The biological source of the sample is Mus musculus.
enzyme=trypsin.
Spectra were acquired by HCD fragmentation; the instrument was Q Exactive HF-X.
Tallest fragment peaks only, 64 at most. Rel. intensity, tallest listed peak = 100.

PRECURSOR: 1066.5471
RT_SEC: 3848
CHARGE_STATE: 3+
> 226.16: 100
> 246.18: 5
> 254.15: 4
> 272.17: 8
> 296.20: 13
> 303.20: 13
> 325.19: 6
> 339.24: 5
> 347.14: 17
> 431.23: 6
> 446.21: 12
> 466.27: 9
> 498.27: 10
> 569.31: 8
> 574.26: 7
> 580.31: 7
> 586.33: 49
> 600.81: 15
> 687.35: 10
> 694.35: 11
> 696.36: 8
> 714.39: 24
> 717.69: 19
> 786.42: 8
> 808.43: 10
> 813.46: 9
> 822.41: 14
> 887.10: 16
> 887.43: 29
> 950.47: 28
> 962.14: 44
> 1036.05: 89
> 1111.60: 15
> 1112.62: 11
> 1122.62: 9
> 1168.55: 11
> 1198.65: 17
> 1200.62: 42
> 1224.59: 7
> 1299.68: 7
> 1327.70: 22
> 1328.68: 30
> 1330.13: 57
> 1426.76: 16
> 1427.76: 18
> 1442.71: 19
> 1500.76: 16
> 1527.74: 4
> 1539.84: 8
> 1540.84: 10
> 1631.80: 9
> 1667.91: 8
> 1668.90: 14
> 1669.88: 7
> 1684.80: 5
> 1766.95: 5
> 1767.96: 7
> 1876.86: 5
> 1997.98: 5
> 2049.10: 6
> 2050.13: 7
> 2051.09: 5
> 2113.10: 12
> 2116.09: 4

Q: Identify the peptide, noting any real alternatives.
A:
- LSIPKPNLNSTGVNMMSNVHLQQNNYGVK, 0.99

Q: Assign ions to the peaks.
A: 246.18 y2, 303.20 y3, 466.27 y4, 580.31 y5, 694.35 y6, 822.41 y7, 950.47 y8, 1200.62 y10, 600.81 y10^2, 1299.68 y11, 1500.76 y13, 1631.80 y14, 1876.86 y16, 1224.59 y22^2, 1330.13 y24^2, 1442.71 y26^2, 962.14 y26^3, 296.20 b3-18, 325.19 int PNL, 339.24 int IPK